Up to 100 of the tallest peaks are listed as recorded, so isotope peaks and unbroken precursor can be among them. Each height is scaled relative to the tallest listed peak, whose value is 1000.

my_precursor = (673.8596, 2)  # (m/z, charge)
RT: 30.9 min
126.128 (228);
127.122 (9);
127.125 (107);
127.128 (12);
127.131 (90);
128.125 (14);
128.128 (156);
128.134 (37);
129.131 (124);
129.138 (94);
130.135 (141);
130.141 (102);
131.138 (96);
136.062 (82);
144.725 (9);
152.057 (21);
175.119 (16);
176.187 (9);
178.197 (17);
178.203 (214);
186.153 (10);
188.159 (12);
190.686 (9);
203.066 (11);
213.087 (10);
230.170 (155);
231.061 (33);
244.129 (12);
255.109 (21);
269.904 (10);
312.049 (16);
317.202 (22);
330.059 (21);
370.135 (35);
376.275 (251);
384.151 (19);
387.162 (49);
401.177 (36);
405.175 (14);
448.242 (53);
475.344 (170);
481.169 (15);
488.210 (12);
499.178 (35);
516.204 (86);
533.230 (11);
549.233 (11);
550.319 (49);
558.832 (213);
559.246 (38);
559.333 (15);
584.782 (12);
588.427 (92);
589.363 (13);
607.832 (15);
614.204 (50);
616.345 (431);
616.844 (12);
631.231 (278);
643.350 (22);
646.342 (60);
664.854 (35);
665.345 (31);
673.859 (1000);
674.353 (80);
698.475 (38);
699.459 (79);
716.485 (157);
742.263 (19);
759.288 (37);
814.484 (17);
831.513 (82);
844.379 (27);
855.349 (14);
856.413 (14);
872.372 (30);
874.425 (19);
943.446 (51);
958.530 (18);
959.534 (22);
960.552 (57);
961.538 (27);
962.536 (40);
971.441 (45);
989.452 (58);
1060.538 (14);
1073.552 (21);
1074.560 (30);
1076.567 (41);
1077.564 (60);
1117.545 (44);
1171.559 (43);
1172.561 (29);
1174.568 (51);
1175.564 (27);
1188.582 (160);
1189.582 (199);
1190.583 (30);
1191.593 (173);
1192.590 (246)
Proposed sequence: DDREDQLVK(tmt), firm, 99%
Modified residues: a TMT 6/10/11-plex tag on K9; Molecular formula: C53[13C]4H96N15[15N]O21; Calculated mass: 1345.7040 Da; Precursor mass error: +0.4 ppm; Explained intensity: 69%; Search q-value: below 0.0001; Measured neutral mass: 1345.705 Da; Order not fixed by the main ion series: none
Assigned peaks: 126.128 = reporter ion | 127.122 = reporter ion | 127.125 = reporter ion | 127.128 = reporter ion | 127.131 = reporter ion | 128.125 = reporter ion | 128.128 = reporter ion | 128.134 = reporter ion | 129.131 = reporter ion | 129.138 = reporter ion | 130.135 = reporter ion | 130.141 = reporter ion | 131.138 = reporter ion | 203.066 = a2 | 230.170 = intact tag | 231.061 = b2 | 370.135 = b3-NH3 | 376.275 = y1 | 387.162 = b3 | 401.177 = int. DRE | 475.344 = y2 | 488.210 = a4 | 499.178 = b4-NH3 | 516.204 = b4 | 550.319 = y7-NH3^2+ | 558.832 = y7^2+ | 559.333 = y7^2+ M+1 | 588.427 = y3 | 607.832 = y8-NH3^2+ | 614.204 = b5-NH3 | 616.345 = y8^2+ | 616.844 = y8^2+ M+1 | 631.231 = b5 | 664.854 = parent-H2O^2+ | 665.345 = parent-NH3^2+ | 673.859 = parent^2+ | 698.475 = y4-H2O | 699.459 = y4-NH3 | 716.485 = y4 | 742.263 = b6-NH3 | 759.288 = b6 | 814.484 = y5-NH3 | 831.513 = y5 | 844.379 = a7 | 855.349 = b7-NH3 | 872.372 = b7 | 943.446 = a8 | 960.552 = y6 | 971.441 = b8

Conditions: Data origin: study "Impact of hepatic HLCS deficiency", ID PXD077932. The sample comes from Mus musculus. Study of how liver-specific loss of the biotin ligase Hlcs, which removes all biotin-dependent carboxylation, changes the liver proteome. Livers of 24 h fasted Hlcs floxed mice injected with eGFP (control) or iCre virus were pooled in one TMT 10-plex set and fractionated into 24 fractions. The sample: run type: fraction series; material: liver; genotype: Hlcs floxed; time: 24 h fasted; tmt mix: eGFP-injected control and iCre-injected Hlcs liver knockout; fraction: 17. The digestion used trypsin. Run on Orbitrap Fusion Lumos, fragmented with HCD.